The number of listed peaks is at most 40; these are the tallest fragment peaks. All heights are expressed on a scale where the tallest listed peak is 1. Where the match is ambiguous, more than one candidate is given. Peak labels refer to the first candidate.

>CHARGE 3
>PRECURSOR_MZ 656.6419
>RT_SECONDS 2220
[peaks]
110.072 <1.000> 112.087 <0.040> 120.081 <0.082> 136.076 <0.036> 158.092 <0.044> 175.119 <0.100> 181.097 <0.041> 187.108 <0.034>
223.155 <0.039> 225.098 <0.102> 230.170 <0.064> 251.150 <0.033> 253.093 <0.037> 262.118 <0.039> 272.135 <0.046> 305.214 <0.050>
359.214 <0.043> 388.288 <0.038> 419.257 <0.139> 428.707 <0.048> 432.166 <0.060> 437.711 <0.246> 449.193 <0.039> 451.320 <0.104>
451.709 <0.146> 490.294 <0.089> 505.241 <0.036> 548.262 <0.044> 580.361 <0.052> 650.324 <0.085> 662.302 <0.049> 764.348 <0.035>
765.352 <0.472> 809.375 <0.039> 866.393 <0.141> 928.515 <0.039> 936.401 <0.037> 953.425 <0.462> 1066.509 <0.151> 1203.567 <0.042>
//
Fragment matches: 175.119 -> y1 +R; 449.193 -> y3 +C[Carbamidomethyl]N; 225.098 -> y3++; 548.262 -> y4 +V; 662.302 -> y5 +N; 809.375 -> y6 +F; 866.393 -> y7 +G; 953.425 -> y8 +S; 1066.509 -> y9 +L; 1203.567 -> y10 +H; 419.257 -> b1 +[TMTpro]-N; 490.294 -> b2 +A; 650.324 -> b3 +C[Carbamidomethyl]; 765.352 -> b4 +D; 451.709 -> b5++ +H; 158.092 -> y1-NH3; 272.135 -> y2-NH3; 432.166 -> y3-NH3; 936.401 -> y8-NH3; 223.155 -> internal HL-CO; 251.150 -> internal HL; 253.093 -> internal DH; 262.118 -> internal FN; 110.072 -> H immonium; 112.087 -> R-NH3 immonium; 120.081 -> F immonium; 305.214 -> cleaved tag
Suggested sequence: [TMTpro]-NAC[Carbamidomethyl]DHLSGFNVC[Carbamidomethyl]NR
Probability correct: 99%
Modifications: a TMTpro tag on the N-terminus, carbamidomethylation on C3 and carbamidomethylation on C12; Error: -1.2 ppm; Bond coverage: 12 of 13; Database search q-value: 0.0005; Protein: Splicing factor 3B subunit 6 (SF3B6, Q9Y3B4); Organism: Homo sapiens

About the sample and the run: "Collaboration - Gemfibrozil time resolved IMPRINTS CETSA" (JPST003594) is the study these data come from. Organism of origin: Homo sapiens. Sample conditions: strain: PC3; fraction: 8. Protease for the digest: trypsin. Recorded with HCD fragmentation (instrument: Q Exactive).